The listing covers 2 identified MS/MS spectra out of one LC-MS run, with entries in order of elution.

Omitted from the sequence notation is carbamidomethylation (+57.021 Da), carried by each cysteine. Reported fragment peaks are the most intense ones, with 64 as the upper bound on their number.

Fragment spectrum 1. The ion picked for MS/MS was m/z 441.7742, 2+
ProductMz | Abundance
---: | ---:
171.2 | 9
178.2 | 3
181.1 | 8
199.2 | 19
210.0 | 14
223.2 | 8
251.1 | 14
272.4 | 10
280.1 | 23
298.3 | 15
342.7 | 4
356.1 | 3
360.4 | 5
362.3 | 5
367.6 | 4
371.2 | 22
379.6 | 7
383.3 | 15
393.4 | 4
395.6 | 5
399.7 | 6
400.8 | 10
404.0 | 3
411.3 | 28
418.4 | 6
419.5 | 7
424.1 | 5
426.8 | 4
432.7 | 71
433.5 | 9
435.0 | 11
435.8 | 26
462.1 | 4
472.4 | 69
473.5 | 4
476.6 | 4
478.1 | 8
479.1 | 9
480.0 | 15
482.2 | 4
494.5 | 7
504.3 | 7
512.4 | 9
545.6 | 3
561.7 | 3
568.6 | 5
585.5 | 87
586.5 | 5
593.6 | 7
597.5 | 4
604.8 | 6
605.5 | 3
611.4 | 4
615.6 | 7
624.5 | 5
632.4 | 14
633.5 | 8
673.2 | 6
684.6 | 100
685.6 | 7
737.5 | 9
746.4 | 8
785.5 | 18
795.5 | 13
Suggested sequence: PTVITVPR
Estimated confidence: 99%
Modifications: none
Matched intensity: 59%
Peak annotations: 171.2 a2+, 181.1 b2-H2O+, 199.2 b2+, 272.4 y2+, 298.3 b3+, 371.2 y3+, 411.3 b4+, 432.7 parent-H2O++, 472.4 y4+, 473.5 y4+ isotope, 494.5 b5-H2O+, 512.4 b5+, 585.5 y5+, 586.5 y5+ isotope, 593.6 b6-H2O+, 611.4 b6+, 684.6 y6+, 685.6 y6+ isotope, 785.5 y7+

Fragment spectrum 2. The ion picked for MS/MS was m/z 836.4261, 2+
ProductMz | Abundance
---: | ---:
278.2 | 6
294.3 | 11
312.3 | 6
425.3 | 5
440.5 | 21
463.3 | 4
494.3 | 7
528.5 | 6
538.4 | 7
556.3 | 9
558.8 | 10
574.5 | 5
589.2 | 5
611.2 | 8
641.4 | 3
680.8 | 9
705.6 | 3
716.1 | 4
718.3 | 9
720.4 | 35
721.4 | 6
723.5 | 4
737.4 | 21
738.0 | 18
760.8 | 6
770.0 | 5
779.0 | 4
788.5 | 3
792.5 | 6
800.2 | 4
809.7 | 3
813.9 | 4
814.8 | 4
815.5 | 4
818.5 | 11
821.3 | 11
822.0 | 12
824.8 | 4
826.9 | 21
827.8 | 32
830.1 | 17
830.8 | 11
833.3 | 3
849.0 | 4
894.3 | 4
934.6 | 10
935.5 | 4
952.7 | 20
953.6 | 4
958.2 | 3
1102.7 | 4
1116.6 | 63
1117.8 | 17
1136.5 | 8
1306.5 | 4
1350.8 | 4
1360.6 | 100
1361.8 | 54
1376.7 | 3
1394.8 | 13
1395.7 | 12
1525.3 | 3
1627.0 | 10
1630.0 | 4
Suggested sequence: PTLPFPWLPETDMK
Estimated confidence: 99%
Modifications: none
Matched intensity: 64%
Peak annotations: 278.2 y2+, 294.3 b3-H2O+, 312.3 b3+, 494.3 y4+, 528.5 a5+, 538.4 b5-H2O+, 556.3 b5+, 558.8 y9++, 680.8 y11++, 720.4 y6+, 721.4 y6+ isotope, 737.4 y12++, 815.5 y7-H2O+, 827.8 parent-H2O++, 833.3 y7+, 934.6 b8-H2O+, 935.5 b8-H2O+ isotope, 952.7 b8+, 953.6 b8+ isotope, 1116.6 y9+, 1117.8 y9+ isotope, 1360.6 y11+, 1361.8 y11+ isotope, 1376.7 b12-H2O+, 1394.8 b12+, 1395.7 b12+ isotope

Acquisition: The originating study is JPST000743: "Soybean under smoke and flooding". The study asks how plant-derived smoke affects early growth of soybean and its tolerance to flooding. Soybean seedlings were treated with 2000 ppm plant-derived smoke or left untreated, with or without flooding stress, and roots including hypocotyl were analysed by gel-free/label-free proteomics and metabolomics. The sample: organism: Glycine max. The peptides come from proteins digested with trypsin. MS instrument: LTQ Orbitrap. Fragment masses are of low resolution, good to about 0.5 m/z.